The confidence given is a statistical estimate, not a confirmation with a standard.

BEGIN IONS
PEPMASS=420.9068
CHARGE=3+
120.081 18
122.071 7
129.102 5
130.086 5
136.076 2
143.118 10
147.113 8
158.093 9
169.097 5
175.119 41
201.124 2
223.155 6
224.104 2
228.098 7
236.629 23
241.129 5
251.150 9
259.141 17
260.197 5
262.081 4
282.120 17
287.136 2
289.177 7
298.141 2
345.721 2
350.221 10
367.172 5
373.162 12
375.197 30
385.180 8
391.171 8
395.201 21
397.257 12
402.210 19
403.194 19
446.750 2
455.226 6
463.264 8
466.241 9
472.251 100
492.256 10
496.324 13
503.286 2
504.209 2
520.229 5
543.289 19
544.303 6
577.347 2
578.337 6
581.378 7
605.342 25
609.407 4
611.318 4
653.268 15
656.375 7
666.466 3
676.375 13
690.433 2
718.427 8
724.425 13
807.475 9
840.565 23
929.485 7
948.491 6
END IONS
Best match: GSHLPLLAPAER (prob. 0.99)
Precursor mass error: -0.0 ppm | Explained intensity: 49% | Source protein: Double-strand-break repair protein rad21 homolog isoform X1 (LOC113505782, A0A7E5WU87) | Residues: 769-780 | Protein's organism: Trichoplusia ni | Stretches of unproven order: G1-H3, A10-E11
Peak assignments:
158.093,y1-NH3
169.097,int(AP)
175.119,y1
223.155,int(HL-CO)
236.629,y4++
251.150,int(HL)
282.120,b3
287.136,y2-NH3
298.141,int(PAE)
375.197,y3
395.201,b4
455.226,y4-NH3
472.251,y4
492.256,b5
543.289,y5
577.347,a6
605.342,b6
656.375,y6
690.433,a7
718.427,b7

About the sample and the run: Species in the dataset: Spodoptera frugiperda and Trichoplusia ni. The sample: strain: High Five; material: cells; extract: tryptic peptides, high pH reversed-phase prefractionated; method: MaxQuant Andromeda peak list, HCD FTMS. The digesting enzyme was trypsin. Charge deconvolution was applied to those fragments whose charge was readable.